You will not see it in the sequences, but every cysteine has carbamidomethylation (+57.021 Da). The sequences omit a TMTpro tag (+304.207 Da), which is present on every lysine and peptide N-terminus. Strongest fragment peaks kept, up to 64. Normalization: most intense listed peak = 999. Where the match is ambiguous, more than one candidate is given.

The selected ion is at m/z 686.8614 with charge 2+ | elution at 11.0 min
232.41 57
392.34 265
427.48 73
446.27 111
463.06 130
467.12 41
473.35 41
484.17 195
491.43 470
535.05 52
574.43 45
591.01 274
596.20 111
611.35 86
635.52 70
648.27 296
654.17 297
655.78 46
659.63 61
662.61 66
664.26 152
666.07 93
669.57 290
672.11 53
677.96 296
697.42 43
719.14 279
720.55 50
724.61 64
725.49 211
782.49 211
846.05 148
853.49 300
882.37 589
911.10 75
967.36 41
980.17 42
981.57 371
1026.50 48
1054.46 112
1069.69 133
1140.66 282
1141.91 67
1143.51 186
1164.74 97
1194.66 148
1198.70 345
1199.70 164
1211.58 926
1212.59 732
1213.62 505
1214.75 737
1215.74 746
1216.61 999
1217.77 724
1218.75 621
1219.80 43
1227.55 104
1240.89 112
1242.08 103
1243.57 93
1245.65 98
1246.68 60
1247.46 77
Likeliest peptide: SVYAGAGGSGSR [confident, 99%]
Formula: C51[13C]7H94N16[15N]2O20
Theoretical neutral mass: 1371.7067 Da
Mass error: +1.1 ppm
Explained intensity: 32%
From protein: Keratin, type I cytoskeletal 18 (Krt18, P05784)
Species: Mus musculus
Observed mass: 1371.708 Da
Assignments: 392.34 [b1], 446.27 [y5-NH3], 463.06 [y5], 473.35 [b2-H2O], 491.43 [b2], 574.43 [y7-NH3], 648.27 [y8], 654.17 [b3], 677.96 [precursor-H2O^2], 697.42 [a4], 719.14 [y9], 725.49 [b4], 782.49 [b5], 853.49 [b6], 882.37 [y10], 967.36 [b8], 981.57 [y11], 1026.50 [a9], 1054.46 [b9], 1198.70 [b11], 1199.70 [b11 M+1]

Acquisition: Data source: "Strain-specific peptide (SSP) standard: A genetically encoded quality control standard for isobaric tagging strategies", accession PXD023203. The origin of the sample is Mus musculus. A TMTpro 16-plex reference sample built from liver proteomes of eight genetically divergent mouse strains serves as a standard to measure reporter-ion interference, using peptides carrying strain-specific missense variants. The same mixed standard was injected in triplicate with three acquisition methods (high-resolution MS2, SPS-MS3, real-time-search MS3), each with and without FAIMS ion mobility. Recorded for this sample: material: liver; mixed channels: liver from 8 mouse strains (129S1/SvImJ, A/J, C57BL/6J, CAST/EiJ, NOD/ShiLtJ, NZO/HlLtJ, PWK/PhJ, WSB/EiJ). The digestion used trypsin. Instrument used: Orbitrap Eclipse. Fragmentation used: CID. The fragment scans are low resolution (about ±0.5 m/z).